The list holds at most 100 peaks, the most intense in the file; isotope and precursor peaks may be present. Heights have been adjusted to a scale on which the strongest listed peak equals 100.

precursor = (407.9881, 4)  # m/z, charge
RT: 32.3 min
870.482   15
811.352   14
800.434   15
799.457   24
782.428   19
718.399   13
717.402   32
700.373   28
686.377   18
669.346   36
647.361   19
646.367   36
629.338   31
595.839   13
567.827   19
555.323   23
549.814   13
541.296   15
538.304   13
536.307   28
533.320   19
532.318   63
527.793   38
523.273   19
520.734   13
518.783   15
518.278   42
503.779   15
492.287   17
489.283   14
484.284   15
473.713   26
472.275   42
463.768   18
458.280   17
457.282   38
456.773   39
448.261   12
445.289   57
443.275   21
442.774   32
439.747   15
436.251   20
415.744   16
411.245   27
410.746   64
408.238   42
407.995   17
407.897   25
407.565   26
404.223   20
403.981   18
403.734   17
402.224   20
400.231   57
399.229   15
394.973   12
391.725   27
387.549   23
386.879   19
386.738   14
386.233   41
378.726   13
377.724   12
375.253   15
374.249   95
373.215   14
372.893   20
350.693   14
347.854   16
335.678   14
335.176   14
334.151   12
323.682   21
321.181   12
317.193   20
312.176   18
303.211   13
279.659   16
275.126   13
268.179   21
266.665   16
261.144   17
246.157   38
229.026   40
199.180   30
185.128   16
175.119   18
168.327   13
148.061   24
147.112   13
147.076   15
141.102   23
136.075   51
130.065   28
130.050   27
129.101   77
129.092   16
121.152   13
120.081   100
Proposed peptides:
* KRWSQLLANSAARK: 99%
Molecular formula: C71H121N25O19
Theoretical neutral mass: 1627.9271 Da
Precursor error: -2.3 ppm
Intensity explained: 39%
Bonds covered: 10 of 13
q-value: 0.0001
Neutral mass: 1627.923 Da
Stretches of unproven order: K1-S4
Peaks accounted for: y1-H2O (129.101); y1 (147.112); y5++ (266.665); b2-NH3 (268.179); b4++ (279.659); y2 (303.211); y6++ (323.682); b5-NH3++ (335.176); y7-NH3++ (350.693); y3 (374.249); y3 isotope (375.253); b6-NH3++ (391.725); b6++ (400.231); prec-NH3++++ (403.734); y8++ (415.744); y4 (445.289); b7-NH3++ (448.261); b7++ (456.773); y9-NH3++ (463.768); b8++ (492.287); y10-NH3++ (527.793); y5 (532.318); y5 isotope (533.320); y10++ (536.307); b4-NH3 (541.296); y6-NH3 (629.338); y6 (646.367); b5-NH3 (669.346); b5 (686.377); y7-NH3 (700.373); y7 (717.402); y7 isotope (718.399); b6-NH3 (782.428); b6 (799.457)

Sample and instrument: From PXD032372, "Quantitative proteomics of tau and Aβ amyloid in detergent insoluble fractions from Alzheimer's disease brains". Organism of origin: Homo sapiens. Experimental condition: material: frontal cortex; clinical group: Alzheimer's disease. Protease for the digest: Lys-N. Spectra were acquired by HCD fragmentation; the instrument was Orbitrap Eclipse.